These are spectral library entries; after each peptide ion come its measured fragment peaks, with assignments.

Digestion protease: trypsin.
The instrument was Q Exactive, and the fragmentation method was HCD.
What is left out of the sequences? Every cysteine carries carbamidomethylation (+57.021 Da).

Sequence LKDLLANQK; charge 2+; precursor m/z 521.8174
74.061, Intensität 3;
84.045, Intensität 2 <imm. Q-NH3>;
84.082, Intensität 14 <imm. K-NH3>;
86.097, Intensität 18 <imm. L/I>;
89.050, Intensität 2;
96.874, Intensität 2;
101.072, Intensität 3 <imm. Q>;
120.081, Intensität 2;
129.103, Intensität 100 <y1-H2O+>;
130.086, Intensität 3 <y1-NH3+>;
147.113, Intensität 7 <y1+>;
175.119, Intensität 3;
197.164, Intensität 3;
225.160, Intensität 2 <b2-NH3+>;
229.119, Intensität 2 <internal-DL>;
242.187, Intensität 13 <b2+>;
244.166, Intensität 3;
258.146, Intensität 2 <y2-NH3+>;
272.124, Intensität 3;
275.172, Intensität 2 <y2+>;
342.204, Intensität 2 <internal-DLL>;
357.214, Intensität 8 <b3+>;
372.190, Intensität 2 <y3-NH3+>;
385.209, Intensität 4;
389.215, Intensität 7 <y3+>;
442.145, Intensität 4;
443.227, Intensität 2 <y4-NH3+>;
456.764, Intensität 5 <y8-NH3++>;
460.253, Intensität 12 <y4+>;
465.275, Intensität 26 <y8++>;
470.302, Intensität 4 <b4+>;
512.227, Intensität 2;
573.336, Intensität 11 <y5+>;
574.346, Intensität 2;
583.387, Intensität 2 <b5+>;
684.283, Intensität 2;
686.420, Intensität 9 <y6+>;
784.424, Intensität 4 <y7-NH3+>;
801.447, Intensität 48 <y7+>;
929.547, Intensität 2 <y8+>
Confidence: 99%